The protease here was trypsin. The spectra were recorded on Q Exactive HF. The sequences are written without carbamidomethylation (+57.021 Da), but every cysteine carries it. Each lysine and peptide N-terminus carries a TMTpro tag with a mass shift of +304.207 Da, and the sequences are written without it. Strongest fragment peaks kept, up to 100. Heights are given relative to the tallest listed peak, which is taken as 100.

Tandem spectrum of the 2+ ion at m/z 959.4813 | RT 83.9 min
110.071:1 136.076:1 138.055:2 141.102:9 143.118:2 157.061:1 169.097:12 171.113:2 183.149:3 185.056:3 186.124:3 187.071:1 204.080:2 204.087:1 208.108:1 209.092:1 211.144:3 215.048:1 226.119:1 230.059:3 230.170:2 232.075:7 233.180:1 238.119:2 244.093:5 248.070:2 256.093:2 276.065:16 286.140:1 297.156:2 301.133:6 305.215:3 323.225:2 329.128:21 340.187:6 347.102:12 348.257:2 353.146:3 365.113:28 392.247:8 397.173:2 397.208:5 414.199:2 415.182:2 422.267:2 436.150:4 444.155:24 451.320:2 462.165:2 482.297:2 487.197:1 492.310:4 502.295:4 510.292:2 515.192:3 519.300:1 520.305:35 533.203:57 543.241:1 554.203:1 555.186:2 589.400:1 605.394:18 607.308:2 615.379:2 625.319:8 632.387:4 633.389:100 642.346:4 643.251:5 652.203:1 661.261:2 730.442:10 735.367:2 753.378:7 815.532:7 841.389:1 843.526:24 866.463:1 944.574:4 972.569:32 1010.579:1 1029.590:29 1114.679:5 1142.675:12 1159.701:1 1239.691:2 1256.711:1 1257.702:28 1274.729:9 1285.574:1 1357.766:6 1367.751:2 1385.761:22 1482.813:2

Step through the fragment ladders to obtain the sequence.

Precursor: m/z 959.4813; charge: 2+; neutral mass: 1916.948 Da.

With water plus a proton (19.018) as the starting point, the y ladder from the C-terminus reads:
y 365.113: +346.095 = maybe C(+57.02) + W; order not shown
y 436.150: +71.037 = A
y 533.203: +97.053 = P
y 661.261: +128.058 = Q
y 1285.574: +624.313 = a gap of unknown composition
MH+ exceeds the last y ion by 632.38, corresponding to a gap of unknown composition

Beginning at a proton (1.007), read the b ions from the N-terminus:
b1 392.247: +391.240 = S with the terminal +304.21
b2 520.305: +128.058 = Q
b3 633.389: +113.084 = L/I
b4 730.442: +97.053 = P
b5 843.526: +113.084 = L/I
b6 972.569: +129.043 = E
b7 1029.590: +57.021 = G
b8 1142.675: +113.085 = L/I
b9 1257.702: +115.027 = D
b10 1385.761: +128.059 = Q
b11 1482.813: +97.052 = P

Combined: SQLPLEGLDQPA[346.095]. These steps give only the mass of each gap. Mass does not tell L from I, so L stands for either.

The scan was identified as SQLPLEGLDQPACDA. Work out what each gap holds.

Gap 346.095 -> C[Carbamidomethyl]DA (346.095)
The peptide's calculated mass is 1916.947 Da.

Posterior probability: 99%
Labelled peaks:
141.10 internal PA-CO
143.12 internal GL-CO
169.10 internal PA
171.11 internal GL
183.15 internal LP-CO
187.07 y(2)-H2O
204.08 internal AC-CO
211.14 internal LP
226.12 internal QP
232.08 internal AC
244.09 internal DQ
248.07 internal CD-CO
276.07 internal CD
286.14 internal GLD
297.16 internal QPA
305.22 whole tag
329.13 internal PAC
340.19 internal PLE
347.10 y(3)-H2O
365.11 y(3)
392.25 b(1)
397.21 internal PLEG
414.20 internal GLDQ
415.18 internal EGLD
436.15 y(4)
444.16 internal PACD
492.31 a(2)
502.30 b(2)-H2O
510.29 internal PLEGL
515.19 y(5)-H2O
520.31 b(2)
533.20 y(5)
605.39 a(3)
615.38 b(3)-H2O
625.32 internal PLEGLD
633.39 b(3)
643.25 y(6)-H2O
661.26 y(6)
730.44 b(4)
815.53 a(5)
843.53 b(5)
944.57 a(6)
972.57 b(6)
1029.59 b(7)
1114.68 a(8)
1142.68 b(8)
1239.69 b(9)-H2O
1257.70 b(9)
1285.57 y(12)
1357.77 a(10)
1367.75 b(10)-H2O
1385.76 b(10)
1482.81 b(11)